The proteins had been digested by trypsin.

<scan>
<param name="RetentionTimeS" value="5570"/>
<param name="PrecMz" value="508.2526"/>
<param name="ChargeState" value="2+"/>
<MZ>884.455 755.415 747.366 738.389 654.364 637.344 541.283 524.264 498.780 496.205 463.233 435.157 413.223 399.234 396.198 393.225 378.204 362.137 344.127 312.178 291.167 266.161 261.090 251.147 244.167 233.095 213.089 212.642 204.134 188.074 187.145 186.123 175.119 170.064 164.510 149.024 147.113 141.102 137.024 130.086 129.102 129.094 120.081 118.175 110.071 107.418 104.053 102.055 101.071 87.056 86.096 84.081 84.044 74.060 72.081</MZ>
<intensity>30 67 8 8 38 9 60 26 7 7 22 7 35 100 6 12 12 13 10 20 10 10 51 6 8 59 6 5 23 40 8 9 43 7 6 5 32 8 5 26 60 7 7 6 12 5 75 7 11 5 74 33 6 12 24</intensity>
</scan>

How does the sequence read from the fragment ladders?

The precursor m/z of 508.2526 at charge 2+ translates to a neutral mass of 1014.491 Da.

For the y series, read from the C-terminus and start from water plus a proton (19.018):
y1 175.119: +156.101 = R
y2 312.178: +137.059 = H
y3 413.223: +101.045 = T
y4 541.283: +128.060 = Q
y5 654.364: +113.081 = L/I
y6 755.415: +101.051 = T
y7 884.455: +129.040 = E
Last y ion to whole peptide (MH+): 131.04 = M

The b ions, taken from the N-terminus, build up from a proton (1.007):
b2 261.090: +260.083 = a gap that could be E + M
b3 362.137: +101.047 = T

METLQTHR, calculated mass 1014.492 Da, is the peptide that was matched. The masses do not tell L from I, so that choice is not read from the ladders.

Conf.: 0.99
Ions assigned:
mz,ion
74.06,immonium T
84.04,immonium E-H2O
86.10,immonium L/I
101.07,immonium Q
102.06,immonium E
104.05,immonium M
110.07,immonium H
175.12,y1
233.10,a2
261.09,b2
312.18,y2
344.13,b3-H2O
362.14,b3
396.20,y3-NH3
413.22,y3
524.26,y4-NH3
541.28,y4
637.34,y5-NH3
654.36,y5
738.39,y6-NH3
755.42,y6
884.46,y7